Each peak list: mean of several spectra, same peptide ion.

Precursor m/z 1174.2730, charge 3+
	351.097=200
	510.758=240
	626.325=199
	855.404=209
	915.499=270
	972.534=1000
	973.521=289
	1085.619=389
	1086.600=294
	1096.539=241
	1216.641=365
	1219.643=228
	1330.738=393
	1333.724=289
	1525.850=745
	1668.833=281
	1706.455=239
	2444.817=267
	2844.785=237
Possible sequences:
1. VFIEHNDNFRLPAN[+0.9840]PETPVIMIGPGTGIAPFR - 0.50
2. VFIEHNDN[+0.9840]FRLPANPETPVIMIGPGTGIAPFR - 0.40
The site of the modification is ambiguous.
Annotation, taking the likeliest candidate:
  626.325 b5
  855.404 b7
  915.499 y9
  972.534 y10
  1085.619 y11
  1096.539 b19²⁺
  1216.641 y12
  1333.724 y25²⁺
  1525.850 y15
  1668.833 b14

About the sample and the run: Sample species: Escherichia coli. Peptide fragmentation: HCD.